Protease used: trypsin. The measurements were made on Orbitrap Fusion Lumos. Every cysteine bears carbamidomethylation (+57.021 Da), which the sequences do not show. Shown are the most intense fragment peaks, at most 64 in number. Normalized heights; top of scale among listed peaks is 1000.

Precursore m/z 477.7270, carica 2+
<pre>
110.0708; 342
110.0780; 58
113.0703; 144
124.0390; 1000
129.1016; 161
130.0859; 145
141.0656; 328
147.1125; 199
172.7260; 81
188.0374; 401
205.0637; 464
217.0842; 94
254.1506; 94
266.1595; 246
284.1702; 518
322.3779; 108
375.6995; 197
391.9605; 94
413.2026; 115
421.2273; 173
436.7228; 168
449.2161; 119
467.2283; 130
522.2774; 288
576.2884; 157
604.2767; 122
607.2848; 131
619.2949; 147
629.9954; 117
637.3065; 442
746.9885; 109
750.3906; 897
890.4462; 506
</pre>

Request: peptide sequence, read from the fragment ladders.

The precursor at m/z 477.7270, charge 2+, has a neutral mass of 953.439 Da.

From the C-terminus, the y series, with water plus one proton (19.018) as its origin:
y1 147.1125: +128.0947 = K
y2 284.1702: +137.0577 = H
y3 421.2273: +137.0571 = H
y4 522.2774: +101.0501 = T
y5 637.3065: +115.0291 = D
y6 750.3906: +113.0841 = L/I
Step from the final y ion to the whole peptide (MH+): 204.06 = a mass that would fit G + M(+15.99)

Partial sequence: <gap 204.06>LDTHHK. L stands for leucine or isoleucine, which have the same mass.

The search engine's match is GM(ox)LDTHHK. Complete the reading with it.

GM(ox) accounts for the 204.06 gap (calc. 204.057).
Calculated mass 953.439 Da; observed 953.439 Da.

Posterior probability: 99%
Fragment ions: [(147.1125, "y1"), (284.1702, "y2"), (421.2273, "y3"), (522.2774, "y4"), (637.3065, "y5"), (750.3906, "y6"), (375.6995, "y6 2+"), (449.2161, "y7 2+"), (205.0637, "b2"), (129.1016, "y1-H2O"), (130.0859, "y1-NH3"), (266.1595, "y2-H2O"), (619.2949, "y5-H2O"), (141.0656, "b2-CH4SO"), (254.1506, "b3-CH4SO"), (607.2848, "b6-CH4SO"), (110.0708, "H immonium")]